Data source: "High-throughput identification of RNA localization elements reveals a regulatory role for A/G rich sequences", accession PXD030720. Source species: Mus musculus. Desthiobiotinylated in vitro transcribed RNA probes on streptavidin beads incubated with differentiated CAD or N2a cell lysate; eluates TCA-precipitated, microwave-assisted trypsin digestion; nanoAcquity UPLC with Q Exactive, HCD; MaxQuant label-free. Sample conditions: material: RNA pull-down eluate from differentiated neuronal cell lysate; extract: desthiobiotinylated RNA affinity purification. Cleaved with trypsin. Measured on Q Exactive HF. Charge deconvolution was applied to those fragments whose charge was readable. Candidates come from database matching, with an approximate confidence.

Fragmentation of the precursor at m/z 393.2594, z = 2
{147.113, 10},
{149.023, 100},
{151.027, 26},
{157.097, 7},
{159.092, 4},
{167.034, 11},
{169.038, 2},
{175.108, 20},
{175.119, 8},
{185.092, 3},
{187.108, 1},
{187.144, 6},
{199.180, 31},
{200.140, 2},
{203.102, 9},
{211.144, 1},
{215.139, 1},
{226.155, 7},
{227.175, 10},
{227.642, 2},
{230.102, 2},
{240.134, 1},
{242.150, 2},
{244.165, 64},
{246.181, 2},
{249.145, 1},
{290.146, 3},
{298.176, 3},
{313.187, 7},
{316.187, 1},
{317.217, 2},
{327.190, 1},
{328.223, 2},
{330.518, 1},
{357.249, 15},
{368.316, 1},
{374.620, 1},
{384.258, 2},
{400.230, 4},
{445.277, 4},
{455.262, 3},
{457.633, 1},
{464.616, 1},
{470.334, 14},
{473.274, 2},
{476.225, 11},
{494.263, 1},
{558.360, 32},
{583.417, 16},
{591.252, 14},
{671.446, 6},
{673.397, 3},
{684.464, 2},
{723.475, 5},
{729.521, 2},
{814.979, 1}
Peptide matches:
#1 TTIILPK	0.99
Mods: none
Chemical formula: C37H68N8O10
Error: -2.0 ppm
Bonds covered: 6 of 6
Protein match: DNA-directed RNA polymerase III subunit RPC7-like (Polr3gl, Q8R0C0)
Observed mass: 784.504 Da
Stretches of unproven order: none
Peak annotations: 147.113 -> y1, 244.165 -> y2, 357.249 -> y3, 470.334 -> y4, 583.417 -> y5, 684.464 -> y6, 203.102 -> b2, 316.187 -> b3, 226.155 -> y2-H2O, 185.092 -> b2-H2O, 298.176 -> b3-H2O, 175.108 -> a2, 384.258 -> precursor-H2O^2, 328.223 -> internal-TII